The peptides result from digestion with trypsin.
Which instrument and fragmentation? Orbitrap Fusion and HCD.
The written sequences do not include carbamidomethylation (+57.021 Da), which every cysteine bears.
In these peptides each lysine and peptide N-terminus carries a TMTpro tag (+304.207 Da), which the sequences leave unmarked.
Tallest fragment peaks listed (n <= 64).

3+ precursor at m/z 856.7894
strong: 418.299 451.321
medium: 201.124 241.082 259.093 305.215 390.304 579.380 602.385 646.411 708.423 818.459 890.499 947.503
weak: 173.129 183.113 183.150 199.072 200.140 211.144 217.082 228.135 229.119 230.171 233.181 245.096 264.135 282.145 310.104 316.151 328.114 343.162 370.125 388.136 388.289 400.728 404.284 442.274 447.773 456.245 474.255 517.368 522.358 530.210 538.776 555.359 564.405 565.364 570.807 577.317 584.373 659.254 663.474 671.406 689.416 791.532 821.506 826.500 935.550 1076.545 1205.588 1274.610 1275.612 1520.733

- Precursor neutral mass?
  With 1.00728 as the proton mass, (m/z − 1.00728) × 3 = 2567.346 Da.

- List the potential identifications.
  LPSSEEEESLDINIEGAK
Confidence: 99%

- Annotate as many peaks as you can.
  173.129 int SL-28
183.113 int SL-18
199.072 int SE-18
200.140 int IN-28
201.124 int SL
217.082 int SE
228.135 int IN
229.119 int LD
241.082 int EE-18
259.093 int EE
305.215 whole tag
316.151 int SLD
343.162 int DIN
370.125 int EEE-18
388.136 int EEE
390.304 a1
418.299 b1
451.321 y1
456.245 int LDIN
522.358 y2
530.210 int PSSEE
579.380 y3
584.373 b3-18
602.385 b3
659.254 int PSSEEE
671.406 b4-18
689.416 b4
708.423 y4
818.459 b5
821.506 y5
935.550 y6
947.503 b6
1076.545 b7
1205.588 b8
1274.610 b9-18
1275.612 b9-18 isotope
1520.733 b11

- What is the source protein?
  Alpha-1-inhibitor 3 (A1i3, P14046), residues 94 to 111; it is shared, with other genes numbering 4.

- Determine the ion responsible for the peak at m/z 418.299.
  Ion b1 is the peak at m/z 418.299: the first residue (L), charge 1+.